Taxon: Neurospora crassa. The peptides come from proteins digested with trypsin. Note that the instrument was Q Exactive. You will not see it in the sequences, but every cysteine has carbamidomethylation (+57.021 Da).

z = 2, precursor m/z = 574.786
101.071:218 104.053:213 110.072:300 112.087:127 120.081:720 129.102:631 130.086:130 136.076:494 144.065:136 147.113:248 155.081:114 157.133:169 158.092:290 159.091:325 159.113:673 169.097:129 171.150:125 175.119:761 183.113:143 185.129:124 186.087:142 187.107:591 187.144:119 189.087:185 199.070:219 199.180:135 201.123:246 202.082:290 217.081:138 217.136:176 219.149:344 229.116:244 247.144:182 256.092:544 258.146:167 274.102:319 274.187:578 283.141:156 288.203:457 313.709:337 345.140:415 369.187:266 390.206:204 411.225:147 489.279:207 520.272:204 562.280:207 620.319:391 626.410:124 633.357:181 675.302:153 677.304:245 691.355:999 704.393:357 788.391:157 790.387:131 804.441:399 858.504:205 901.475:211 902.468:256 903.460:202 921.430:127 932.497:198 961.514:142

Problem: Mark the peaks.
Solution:
104.053  imm(M)
112.087  imm(R-NH3)
158.092  y1-NH3
175.119  y1
189.087  a2
199.070  b2-H2O
217.081  b2
256.092  b3-H2O
258.146  int VTG
274.102  b3
345.140  b4
390.206  y4
489.279  y5
620.319  y6
691.355  y7
804.441  y8
932.497  y10

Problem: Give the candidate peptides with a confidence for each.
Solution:
1. DTGAIAMVTGGR 0.99

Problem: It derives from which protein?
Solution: 40S ribosomal protein S4 (NCU02181, Q7SE03), residues 176 to 187.

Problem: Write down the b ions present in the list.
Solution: b2, b3 and b4.

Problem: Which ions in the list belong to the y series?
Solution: y1, y4, y5, y6, y7, y8 and y10.